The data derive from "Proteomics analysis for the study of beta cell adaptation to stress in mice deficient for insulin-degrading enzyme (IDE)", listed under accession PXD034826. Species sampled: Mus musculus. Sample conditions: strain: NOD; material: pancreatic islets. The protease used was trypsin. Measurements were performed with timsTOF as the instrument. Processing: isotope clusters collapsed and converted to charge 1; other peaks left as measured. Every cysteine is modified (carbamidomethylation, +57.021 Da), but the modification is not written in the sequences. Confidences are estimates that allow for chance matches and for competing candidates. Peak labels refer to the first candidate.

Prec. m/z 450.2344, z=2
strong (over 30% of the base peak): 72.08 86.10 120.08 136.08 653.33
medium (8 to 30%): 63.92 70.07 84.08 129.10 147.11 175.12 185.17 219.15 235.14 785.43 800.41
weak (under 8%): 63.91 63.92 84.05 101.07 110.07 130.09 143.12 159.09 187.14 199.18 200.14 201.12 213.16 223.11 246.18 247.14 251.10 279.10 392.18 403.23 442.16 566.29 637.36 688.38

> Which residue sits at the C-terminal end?
Arginine (R)

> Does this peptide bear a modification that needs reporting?
No, none to report.

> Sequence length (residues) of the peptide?
The peptide has 7 residues.

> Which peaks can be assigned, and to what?
175.12 y1 | 403.23 y3 | 566.29 y4 | 653.33 y5 | 247.14 b2 | 219.15 a2 | 223.11 internal SY-CO | 251.10 internal SY | 392.18 internal YLD | 72.08 imm. V | 86.10 imm. L/I | 120.08 imm. F | 136.08 imm. Y

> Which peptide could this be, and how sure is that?
VFSYLDR, 98%

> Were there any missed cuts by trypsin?
It has none.

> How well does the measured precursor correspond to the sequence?
-0.7 ppm, based on a calculated m/z of 450.2347.

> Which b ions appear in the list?
b2.